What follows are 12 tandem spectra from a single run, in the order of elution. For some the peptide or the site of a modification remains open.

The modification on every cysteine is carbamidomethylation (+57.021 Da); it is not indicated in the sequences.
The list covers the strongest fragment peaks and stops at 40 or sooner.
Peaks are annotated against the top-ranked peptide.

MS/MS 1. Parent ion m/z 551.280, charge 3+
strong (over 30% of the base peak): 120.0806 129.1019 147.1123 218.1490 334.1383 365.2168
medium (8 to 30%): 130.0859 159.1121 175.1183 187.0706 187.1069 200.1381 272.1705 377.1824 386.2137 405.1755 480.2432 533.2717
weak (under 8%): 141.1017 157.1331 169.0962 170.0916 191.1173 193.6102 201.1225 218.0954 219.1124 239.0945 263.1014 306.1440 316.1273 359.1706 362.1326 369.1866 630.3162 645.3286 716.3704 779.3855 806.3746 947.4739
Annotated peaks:
| m/z | ion |
|---|---|
| 129.1019 | y1-H2O |
| 130.0859 | y1-NH3 |
| 147.1123 | y1 |
| 159.1121 | a2 |
| 169.0962 | b2-H2O |
| 187.1069 | b2 |
| 630.3162 | y13-H2O^2 |
| 779.3855 | y8 |
| 947.4739 | y10 |
Best candidate: SVVSQTTPASSNVASSK with an M+2 precursor [40%] or none of these [60%]

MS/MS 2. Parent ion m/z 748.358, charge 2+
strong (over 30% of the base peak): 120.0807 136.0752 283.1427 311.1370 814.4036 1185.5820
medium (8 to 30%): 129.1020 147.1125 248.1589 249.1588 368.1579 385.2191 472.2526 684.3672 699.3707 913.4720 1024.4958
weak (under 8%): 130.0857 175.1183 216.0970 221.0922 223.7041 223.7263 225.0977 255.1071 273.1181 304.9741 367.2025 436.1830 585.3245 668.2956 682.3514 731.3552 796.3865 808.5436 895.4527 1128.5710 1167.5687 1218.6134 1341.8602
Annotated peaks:
| m/z | ion |
|---|---|
| 120.0807 | immonium F |
| 129.1020 | y1-H2O |
| 130.0857 | y1-NH3 |
| 136.0752 | immonium Y |
| 147.1125 | y1 |
| 216.0970 | internal SQ |
| 221.0922 | internal YG |
| 225.0977 | internal SH |
| 248.1589 | y2 |
| 255.1071 | internal GSQ-H2O |
| 273.1181 | internal GSQ |
| 283.1427 | a2 |
| 311.1370 | b2 |
| 367.2025 | y3-H2O |
| 368.1579 | b3 |
| 385.2191 | y3 |
| 436.1830 | internal YGSQ |
| 472.2526 | y4 |
| 585.3245 | y5 |
| 682.3514 | y6-NH3 |
| 699.3707 | y6 |
| 796.3865 | y7-H2O |
| 814.4036 | y7 |
| 895.4527 | y8-H2O |
| 913.4720 | y8 |
| 1024.4958 | y9-NH3 |
| 1128.5710 | y10 |
| 1167.5687 | y11-H2O |
| 1185.5820 | y11 |
Best candidate: FYGSQVN(deam)NISHTK [99%]
Modifications: deamidation on N7
Bonds covered: 10 of 12
From protein: Actin nucleation-promoting factor WASL (Wasl, Q91YD9)

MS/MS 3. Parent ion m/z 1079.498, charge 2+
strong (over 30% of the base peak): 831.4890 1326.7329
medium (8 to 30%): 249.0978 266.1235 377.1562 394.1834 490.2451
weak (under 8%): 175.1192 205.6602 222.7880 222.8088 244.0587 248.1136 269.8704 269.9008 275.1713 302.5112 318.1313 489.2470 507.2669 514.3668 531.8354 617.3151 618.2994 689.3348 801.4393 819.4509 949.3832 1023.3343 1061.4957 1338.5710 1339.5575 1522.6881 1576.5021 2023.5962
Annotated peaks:
| m/z | ion |
|---|---|
| 248.1136 | b2-H2O |
| 249.0978 | b2-NH3 |
| 266.1235 | b2 |
| 275.1713 | y2 |
| 377.1562 | b3-NH3 |
| 394.1834 | b3 |
| 490.2451 | b4-NH3 |
| 507.2669 | b4 |
| 617.3151 | b5-H2O |
| 618.2994 | b5-NH3 |
| 689.3348 | b6-NH3 |
| 801.4393 | b7-H2O |
| 819.4509 | b7 |
| 1338.5710 | y11 |
| 1522.6881 | y13 |
Best candidate: QHQIQAIGGCQQCEMLQK with an M+1 precursor [90%]
Modifications: only the fixed ones
Bonds covered: 6 of 17
From protein: Predicted gene 4779 (Gm4779, A0A1B0GR91)

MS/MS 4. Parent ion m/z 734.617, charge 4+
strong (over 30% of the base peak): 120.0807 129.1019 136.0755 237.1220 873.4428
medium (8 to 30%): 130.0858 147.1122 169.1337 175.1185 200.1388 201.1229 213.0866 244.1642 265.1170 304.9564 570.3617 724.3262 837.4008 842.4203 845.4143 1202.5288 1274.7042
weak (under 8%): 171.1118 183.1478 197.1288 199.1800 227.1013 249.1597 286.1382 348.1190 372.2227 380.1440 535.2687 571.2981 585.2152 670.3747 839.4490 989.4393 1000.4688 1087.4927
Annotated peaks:
| m/z | ion |
|---|---|
| 129.1019 | y1-H2O |
| 130.0858 | y1-NH3 |
| 136.0755 | immonium Y |
| 147.1122 | y1 |
| 200.1388 | b2 |
| 201.1229 | y2-NH3 |
| 570.3617 | y6 |
| 670.3747 | b6 |
| 842.4203 | b8 |
| 845.4143 | y8 |
Best candidate: KAEEIVN(deam)GM(ox)IEAAKPVYTQDCPLAAAK with an M+1 precursor [85%] or none of these [15%]
Modifications: deamidation on N7 and oxidation on M9
Bonds covered: 6 of 26
From protein: Alanine--tRNA ligase, cytoplasmic (Aars1, Q8BGQ7)

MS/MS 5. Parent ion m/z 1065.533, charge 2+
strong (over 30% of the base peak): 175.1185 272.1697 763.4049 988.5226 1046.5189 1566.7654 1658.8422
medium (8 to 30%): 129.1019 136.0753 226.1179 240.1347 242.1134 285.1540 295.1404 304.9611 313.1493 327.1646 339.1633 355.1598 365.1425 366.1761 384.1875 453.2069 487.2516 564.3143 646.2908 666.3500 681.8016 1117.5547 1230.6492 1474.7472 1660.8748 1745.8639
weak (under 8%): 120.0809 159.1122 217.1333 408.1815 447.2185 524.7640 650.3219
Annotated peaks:
| m/z | ion |
|---|---|
| 120.0809 | immonium F |
| 175.1185 | y1 |
| 226.1179 | internal PQ |
| 240.1347 | internal PAA |
| 242.1134 | b3 |
| 272.1697 | y2 |
| 285.1540 | a4 |
| 295.1404 | b4-H2O |
| 313.1493 | b4 |
| 327.1646 | internal PAAS |
| 355.1598 | internal EPQ |
| 366.1761 | b5-H2O |
| 384.1875 | b5 |
| 453.2069 | b6-H2O |
| 487.2516 | internal PFLE |
| 666.3500 | y6 |
| 763.4049 | y7 |
| 988.5226 | y9 |
| 1117.5547 | y10 |
| 1230.6492 | y11 |
| 1474.7472 | y13 |
| 1658.8422 | y15 |
| 1745.8639 | y16 |
Best candidate: SGPAASPSPFLEPQPPPAEPR with an M+1 precursor [99%]
Modifications: none
Bonds covered: 12 of 20
From protein: Centromere protein T (Cenpt, Q3TJM4)

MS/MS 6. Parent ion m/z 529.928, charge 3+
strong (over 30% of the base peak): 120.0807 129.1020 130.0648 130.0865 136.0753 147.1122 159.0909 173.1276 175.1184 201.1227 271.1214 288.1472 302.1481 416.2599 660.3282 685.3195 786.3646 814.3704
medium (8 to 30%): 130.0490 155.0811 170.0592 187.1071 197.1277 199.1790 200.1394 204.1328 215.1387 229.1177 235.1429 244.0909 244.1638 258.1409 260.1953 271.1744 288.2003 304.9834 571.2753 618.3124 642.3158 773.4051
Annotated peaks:
| m/z | ion |
|---|---|
| 159.0909 | immonium W |
| 175.1184 | y1 |
| 271.1214 | b2-NH3 |
| 271.1744 | y2-NH3 |
| 288.1472 | b2 |
| 288.2003 | y2 |
| 416.2599 | y3 |
| 571.2753 | b4 |
| 642.3158 | y5-H2O |
| 660.3282 | y5 |
| 685.3195 | b5 |
| 773.4051 | y6 |
| 786.3646 | a6 |
| 814.3704 | b6 |
Best candidate: MRPWNEIEDQLR with an M+1 precursor [99%]
Modifications: none
Bonds covered: 8 of 11
From protein: TEX13 family member D (Tex13d, A0A0G2JGA3)

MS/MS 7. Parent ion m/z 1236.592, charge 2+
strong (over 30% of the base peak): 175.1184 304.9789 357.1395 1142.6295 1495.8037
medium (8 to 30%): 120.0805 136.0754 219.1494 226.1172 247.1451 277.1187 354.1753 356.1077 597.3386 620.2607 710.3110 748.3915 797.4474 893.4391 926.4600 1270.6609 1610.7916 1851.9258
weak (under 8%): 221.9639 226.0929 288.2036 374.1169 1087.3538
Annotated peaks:
| m/z | ion |
|---|---|
| 120.0805 | immonium F |
| 175.1184 | y1 |
| 219.1494 | a2 |
| 226.1172 | internal PQ |
| 247.1451 | b2 |
| 277.1187 | internal FE |
| 288.2036 | y2 |
| 354.1753 | internal PQQ |
| 356.1077 | internal EED-H2O |
| 357.1395 | internal DPGS |
| 374.1169 | internal EED |
| 597.3386 | y5 |
| 620.2607 | b5 |
| 748.3915 | y13^2 |
| 797.4474 | y7 |
| 926.4600 | y17^2 |
| 1142.6295 | y10 |
| 1495.8037 | y13 |
| 1851.9258 | y17 |
Best candidate: VFEEDPGSDPQQPTFSLTAHLR with an M+1 precursor [90%]
Modifications: none
Bonds covered: 8 of 21
From protein: Probable cytosolic iron-sulfur protein assembly protein CIAO1 (Ciao1, Q99KN2)

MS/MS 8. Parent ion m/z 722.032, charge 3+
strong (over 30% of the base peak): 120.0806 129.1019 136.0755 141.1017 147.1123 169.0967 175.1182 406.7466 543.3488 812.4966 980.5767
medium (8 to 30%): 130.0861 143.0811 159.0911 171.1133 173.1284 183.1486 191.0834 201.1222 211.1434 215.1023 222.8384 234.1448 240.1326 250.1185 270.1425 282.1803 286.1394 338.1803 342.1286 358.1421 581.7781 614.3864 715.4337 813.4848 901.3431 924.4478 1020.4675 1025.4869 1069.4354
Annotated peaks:
| m/z | ion |
|---|---|
| 129.1019 | y1-H2O |
| 130.0861 | y1-NH3 |
| 147.1123 | y1 |
| 234.1448 | y2 |
| 240.1326 | internal APA |
| 270.1425 | internal APT |
| 282.1803 | internal PAL |
| 342.1286 | internal PDE |
| 358.1421 | internal EPM |
| 406.7466 | y8^2 |
| 543.3488 | y5 |
| 614.3864 | y6 |
| 715.4337 | y7 |
| 901.3431 | b8 |
| 980.5767 | y10 |
| 1069.4354 | b10 |
Best candidate: MPDEPMEAPALPAPTAPIVSK with an M+2 precursor [90%]
Modifications: none
Bonds covered: 9 of 20
From protein: Bromodomain-containing protein 3 (Brd3, Q8K2F0)

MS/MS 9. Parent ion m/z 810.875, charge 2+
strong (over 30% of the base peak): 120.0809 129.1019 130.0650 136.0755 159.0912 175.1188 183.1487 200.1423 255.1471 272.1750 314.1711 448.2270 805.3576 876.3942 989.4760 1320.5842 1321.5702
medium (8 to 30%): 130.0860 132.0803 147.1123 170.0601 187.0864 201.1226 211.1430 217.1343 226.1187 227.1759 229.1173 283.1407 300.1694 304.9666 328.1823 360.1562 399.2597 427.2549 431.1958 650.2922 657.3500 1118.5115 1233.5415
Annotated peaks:
| m/z | ion |
|---|---|
| 159.0912 | immonium W |
| 175.1188 | y1 |
| 201.1226 | internal LS |
| 272.1750 | a2 |
| 300.1694 | b2 |
| 314.1711 | internal ELA |
| 431.1958 | y3-NH3 |
| 448.2270 | y3 |
| 805.3576 | y7 |
| 876.3942 | y8 |
| 989.4760 | y9 |
| 1118.5115 | y10 |
| 1233.5415 | y11 |
| 1320.5842 | y12 |
Best candidate: WLSDELAGNADSWR with an M+1 precursor [99%]
Modifications: none
Bonds covered: 8 of 13
From protein: Terminal uridylyltransferase 7 (Tut7, Q5BLK4)

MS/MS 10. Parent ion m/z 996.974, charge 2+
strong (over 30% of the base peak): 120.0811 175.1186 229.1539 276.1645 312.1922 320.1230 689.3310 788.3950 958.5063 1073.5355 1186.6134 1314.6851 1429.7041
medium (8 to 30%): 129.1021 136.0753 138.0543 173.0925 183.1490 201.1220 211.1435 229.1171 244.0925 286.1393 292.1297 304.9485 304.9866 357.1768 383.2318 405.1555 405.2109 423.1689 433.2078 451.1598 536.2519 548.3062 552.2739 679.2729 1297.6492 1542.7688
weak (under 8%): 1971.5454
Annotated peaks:
| m/z | ion |
|---|---|
| 120.0811 | immonium F |
| 175.1186 | y1 |
| 201.1220 | internal ID-CO |
| 229.1171 | internal ID |
| 244.0925 | internal DQ |
| 276.1645 | y2 |
| 286.1393 | internal IDG |
| 320.1230 | internal N(deam)GF |
| 357.1768 | internal IDQ |
| 405.2109 | y3 |
| 423.1689 | a4 |
| 433.2078 | internal N(deam)GFI |
| 451.1598 | b4 |
| 552.2739 | y4 |
| 679.2729 | b6 |
| 689.3310 | y5 |
| 788.3950 | y6 |
| 958.5063 | y8 |
| 1073.5355 | y9 |
| 1186.6134 | y10 |
| 1297.6492 | y11-NH3 |
| 1314.6851 | y11 |
| 1429.7041 | y12 |
| 1542.7688 | y13 |
Best candidate: MN(deam)GFIDQIDGIVHFETR [95%]
Modifications: deamidation on N2
Bonds covered: 12 of 16
From protein: COP9 signalosome complex subunit 4 (Cops4, O88544)

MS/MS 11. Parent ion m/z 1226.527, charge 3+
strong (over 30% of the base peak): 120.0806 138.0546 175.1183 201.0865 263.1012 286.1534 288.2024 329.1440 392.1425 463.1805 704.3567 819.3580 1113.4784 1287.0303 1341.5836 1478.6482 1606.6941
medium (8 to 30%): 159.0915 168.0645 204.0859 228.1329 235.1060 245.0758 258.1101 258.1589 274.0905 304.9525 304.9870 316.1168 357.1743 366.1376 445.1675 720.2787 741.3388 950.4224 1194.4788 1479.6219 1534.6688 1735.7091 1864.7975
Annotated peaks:
| m/z | ion |
|---|---|
| 120.0806 | immonium F |
| 159.0915 | immonium W |
| 175.1183 | y1 |
| 201.0865 | internal EA |
| 228.1329 | internal QV |
| 235.1060 | a2 |
| 245.0758 | internal DE |
| 258.1589 | internal VW-CO |
| 263.1012 | b2 |
| 286.1534 | internal VW |
| 288.2024 | y2 |
| 329.1440 | internal AEQ |
| 357.1743 | internal EQV |
| 392.1425 | b3 |
| 445.1675 | b4-H2O |
| 463.1805 | b4 |
| 704.3567 | y6 |
| 720.2787 | b6 |
| 819.3580 | b7 |
| 950.4224 | y8 |
| 1113.4784 | y9 |
| 1287.0303 | y21^2 |
| 1341.5836 | y11 |
| 1478.6482 | y12 |
| 1534.6688 | y25-NH3^2 |
| 1606.6941 | y14 |
| 1864.7975 | y16 |
Best candidate: FDEAEQVWVWEYETEEGAHDLYMDTGEEIR with an M+1 precursor [99%]
Modifications: none
Bonds covered: 15 of 29
From protein: DNA-directed RNA polymerase III subunit RPC8 (Polr3h, Q9D2C6)

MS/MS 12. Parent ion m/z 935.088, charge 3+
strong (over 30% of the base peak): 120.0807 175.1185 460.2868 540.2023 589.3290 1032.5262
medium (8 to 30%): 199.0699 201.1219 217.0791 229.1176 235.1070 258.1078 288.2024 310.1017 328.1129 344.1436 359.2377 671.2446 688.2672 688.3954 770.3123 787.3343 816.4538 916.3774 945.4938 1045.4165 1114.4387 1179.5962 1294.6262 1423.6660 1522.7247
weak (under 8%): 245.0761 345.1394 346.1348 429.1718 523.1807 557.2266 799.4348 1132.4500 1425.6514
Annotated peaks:
| m/z | ion |
|---|---|
| 120.0807 | immonium F |
| 175.1185 | y1 |
| 199.0699 | internal ES-H2O |
| 201.1219 | internal VE-CO |
| 217.0791 | internal ES |
| 229.1176 | internal VE |
| 235.1070 | internal SF |
| 245.0761 | internal ED |
| 258.1078 | b2 |
| 288.2024 | y2 |
| 344.1436 | internal VED |
| 345.1394 | internal SEQ |
| 359.2377 | y3 |
| 429.1718 | b4 |
| 460.2868 | y4 |
| 540.2023 | b5-NH3 |
| 557.2266 | b5 |
| 589.3290 | y5 |
| 671.2446 | b6-NH3 |
| 688.2672 | b6 |
| 688.3954 | y6 |
| 770.3123 | b7-NH3 |
| 787.3343 | b7 |
| 799.4348 | y7-NH3 |
| 816.4538 | y7 |
| 916.3774 | b8 |
| 945.4938 | y8 |
| 1032.5262 | y9 |
| 1045.4165 | b9 |
| 1114.4387 | b10-H2O |
| 1132.4500 | b10 |
| 1179.5962 | y10 |
| 1294.6262 | y11 |
| 1423.6660 | y12 |
| 1522.7247 | y13 |
Best candidate: QEGNQMVEESFVEDFSEQVETAIR with an M+2 precursor [99%]
Modifications: none
Bonds covered: 21 of 23
From protein: Midasin (Mdn1, A2ANY6)

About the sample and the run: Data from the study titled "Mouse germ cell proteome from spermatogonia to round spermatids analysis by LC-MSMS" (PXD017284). The sample originates from Mus musculus. Experimental condition: material: male germ cells; fraction: fraction 2. Enzyme: trypsin. Fragmentation was carried out by HCD, with Q Exactive HF as the instrument.